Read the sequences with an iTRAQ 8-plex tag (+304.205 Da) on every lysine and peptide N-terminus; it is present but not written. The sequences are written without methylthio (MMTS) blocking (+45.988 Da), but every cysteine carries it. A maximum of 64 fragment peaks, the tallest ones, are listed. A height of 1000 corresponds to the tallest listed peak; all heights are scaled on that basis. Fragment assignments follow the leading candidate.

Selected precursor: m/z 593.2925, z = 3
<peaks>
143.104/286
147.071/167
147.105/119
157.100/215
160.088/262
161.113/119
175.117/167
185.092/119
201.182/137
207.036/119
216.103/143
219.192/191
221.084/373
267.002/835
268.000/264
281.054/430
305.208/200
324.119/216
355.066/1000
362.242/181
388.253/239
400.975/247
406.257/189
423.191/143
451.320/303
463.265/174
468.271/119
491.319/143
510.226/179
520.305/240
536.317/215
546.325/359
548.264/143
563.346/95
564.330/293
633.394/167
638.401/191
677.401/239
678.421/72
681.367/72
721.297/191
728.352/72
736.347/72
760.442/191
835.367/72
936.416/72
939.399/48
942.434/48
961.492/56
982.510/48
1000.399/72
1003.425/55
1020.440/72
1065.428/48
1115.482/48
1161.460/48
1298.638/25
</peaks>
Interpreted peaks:
175.12	y1
324.12	y2
423.19	y3
510.23	y4
1000.40	y8
406.26	b1
564.33	b3
677.40	b4
546.33	b3-H2O
760.44	b5-H2O
Best candidate: TGTLTTNQM[Oxidation]SVCR (confidence 99%)
Mods: oxidation on M9; Calculated monoisotopic mass: 1776.8475 Da; Matched intensity: 19%; Bond coverage: 8 of 12; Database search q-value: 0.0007; Order taken from the database: G2-T3, T6-M9

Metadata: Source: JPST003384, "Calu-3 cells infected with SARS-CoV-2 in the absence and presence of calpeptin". The sample material stems from Homo sapiens. Conditions of this sample: strain: Calu-3; material: cells. Proteins were proteolysed with trypsin. The mass spectrometer was TripleTOF 5600.